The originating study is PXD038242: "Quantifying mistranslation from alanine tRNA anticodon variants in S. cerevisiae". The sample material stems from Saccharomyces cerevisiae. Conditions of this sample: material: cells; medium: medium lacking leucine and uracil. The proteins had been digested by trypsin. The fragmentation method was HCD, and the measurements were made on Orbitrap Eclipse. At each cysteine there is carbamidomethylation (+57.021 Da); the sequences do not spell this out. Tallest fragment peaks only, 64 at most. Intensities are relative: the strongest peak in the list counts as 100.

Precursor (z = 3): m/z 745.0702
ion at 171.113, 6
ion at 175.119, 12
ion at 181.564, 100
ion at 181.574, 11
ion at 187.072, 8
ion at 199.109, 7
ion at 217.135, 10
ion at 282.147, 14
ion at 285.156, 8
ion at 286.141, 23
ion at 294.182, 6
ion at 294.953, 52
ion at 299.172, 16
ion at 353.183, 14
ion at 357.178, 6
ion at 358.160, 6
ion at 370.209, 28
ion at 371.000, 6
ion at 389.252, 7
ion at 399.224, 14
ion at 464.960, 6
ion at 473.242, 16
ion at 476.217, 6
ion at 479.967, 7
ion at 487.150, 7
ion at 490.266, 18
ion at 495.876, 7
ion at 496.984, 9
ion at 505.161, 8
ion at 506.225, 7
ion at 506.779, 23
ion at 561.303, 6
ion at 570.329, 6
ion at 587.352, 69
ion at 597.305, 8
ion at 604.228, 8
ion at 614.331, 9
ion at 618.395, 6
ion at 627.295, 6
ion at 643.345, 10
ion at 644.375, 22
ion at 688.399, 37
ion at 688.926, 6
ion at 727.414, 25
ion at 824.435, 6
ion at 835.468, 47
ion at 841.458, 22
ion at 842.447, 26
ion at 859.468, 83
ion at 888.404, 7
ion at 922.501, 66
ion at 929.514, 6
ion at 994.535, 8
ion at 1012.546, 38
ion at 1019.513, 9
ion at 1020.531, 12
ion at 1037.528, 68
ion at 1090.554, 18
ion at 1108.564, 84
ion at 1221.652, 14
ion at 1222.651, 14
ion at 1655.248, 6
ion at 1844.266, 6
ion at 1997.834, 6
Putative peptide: QK[+42.0106]APFLDK[+42.0106]LADSFTPTLTR
Estimated probability: 0.85
Runners-up: anything else, probability 0.15
Chemical formula: C102H161N25O31
Explained intensity: 61%
Bond coverage: 14 of 18
Organism: Saccharomyces cerevisiae
Measured neutral mass: 2232.189 Da
Peak annotations:
ion at 171.113, 6 (internal TP-CO)
ion at 175.119, 12 (y1)
ion at 181.564, 100 (?)
ion at 181.574, 11 (?)
ion at 187.072, 8 (internal AD)
ion at 199.109, 7 (internal TP)
ion at 217.135, 10 (?)
ion at 282.147, 14 (b2-NH3)
ion at 285.156, 8 (?)
ion at 286.141, 23 (internal DK[+42.0106])
ion at 294.182, 6 (y5^2+)
ion at 294.953, 52 (?)
ion at 299.172, 16 (b2)
ion at 353.183, 14 (b3-NH3)
ion at 357.178, 6 (?)
ion at 358.160, 6 (?)
ion at 370.209, 28 (b3)
ion at 371.000, 6 (?)
ion at 389.252, 7 (y3)
ion at 399.224, 14 (internal LDK[+42.0106])
ion at 464.960, 6 (?)
ion at 473.242, 16 (internal PFLD)
ion at 476.217, 6 (?)
ion at 479.967, 7 (?)
ion at 487.150, 7 (?)
ion at 490.266, 18 (?)
ion at 495.876, 7 (?)
ion at 496.984, 9 (?)
ion at 505.161, 8 (?)
ion at 506.225, 7 (?)
ion at 506.779, 23 (b8^2+)
ion at 561.303, 6 (?)
ion at 570.329, 6 (y5-NH3)
ion at 587.352, 69 (y5)
ion at 597.305, 8 (b5-NH3)
ion at 604.228, 8 (?)
ion at 614.331, 9 (b5)
ion at 618.395, 6 (?)
ion at 627.295, 6 (?)
ion at 643.345, 10 (internal PFLDK[+42.0106])
ion at 644.375, 22 (?)
ion at 688.399, 37 (y6)
ion at 688.926, 6 (?)
ion at 727.414, 25 (b6)
ion at 824.435, 6 (b7-H2O)
ion at 835.468, 47 (y7)
ion at 841.458, 22 (?)
ion at 842.447, 26 (b7)
ion at 859.468, 83 (?)
ion at 888.404, 7 (?)
ion at 922.501, 66 (y8)
ion at 929.514, 6 (?)
ion at 994.535, 8 (b8-H2O)
ion at 1012.546, 38 (b8)
ion at 1019.513, 9 (y9-H2O)
ion at 1020.531, 12 (?)
ion at 1037.528, 68 (y9)
ion at 1090.554, 18 (y10-H2O)
ion at 1108.564, 84 (y10)
ion at 1221.652, 14 (y11)
ion at 1222.651, 14 (y11 M+1)
ion at 1655.248, 6 (?)
ion at 1844.266, 6 (?)
ion at 1997.834, 6 (?)